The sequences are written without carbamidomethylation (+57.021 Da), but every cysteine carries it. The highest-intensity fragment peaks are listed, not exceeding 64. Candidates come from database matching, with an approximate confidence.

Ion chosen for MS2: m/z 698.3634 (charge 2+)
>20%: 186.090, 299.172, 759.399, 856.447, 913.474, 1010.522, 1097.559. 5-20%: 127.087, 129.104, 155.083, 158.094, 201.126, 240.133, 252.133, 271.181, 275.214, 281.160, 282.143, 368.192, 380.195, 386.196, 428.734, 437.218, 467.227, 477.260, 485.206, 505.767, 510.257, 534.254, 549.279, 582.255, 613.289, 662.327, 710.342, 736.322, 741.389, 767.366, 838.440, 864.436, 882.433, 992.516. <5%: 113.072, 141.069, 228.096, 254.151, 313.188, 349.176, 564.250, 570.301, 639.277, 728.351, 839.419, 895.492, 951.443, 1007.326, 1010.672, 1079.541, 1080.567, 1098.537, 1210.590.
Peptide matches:
- NALSPGPPGQSDKK (confidence 99%)
Modifications: none
Monoisotopic mass: 1394.7154 Da
Error: -2.3 ppm
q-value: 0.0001
Source protein: Epididymal protein 52 (EP52-c1, O97690)
Stretches of unproven order: N1-A2, P8-Q10, S11-K14
Ion assignments: y10 1010.52, y8 856.45, y7 759.40, y9 913.47, y11 1097.56, b3 299.17, b2 186.09, a2 158.09, y10²⁺ 505.77, internal PPGQSD 582.26, b3-NH3 282.14, b4 386.20, internal PG 155.08, b3-H2O 281.16, y11²⁺ 549.28, y10-H2O 992.52, y8²⁺ 428.73, y7-H2O 741.39, y4 477.26, internal PGP 252.13, a3 271.18, y8-H2O 838.44, internal PG-CO 127.09, b4-H2O 368.19, internal PPGQS 467.23, internal PPGQ 380.20, y11-H2O 1079.54, y8-NH3 839.42

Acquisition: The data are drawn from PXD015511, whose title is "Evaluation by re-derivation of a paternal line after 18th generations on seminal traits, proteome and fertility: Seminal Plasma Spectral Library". The sample under study is from Oryctolagus cuniculus. Sample conditions: strain: paternal line R; material: seminal plasma; extract: 1D SDS-PAGE gel slices, in-gel trypsin digest. enzyme=trypsin. Spectra from TripleTOF 5600.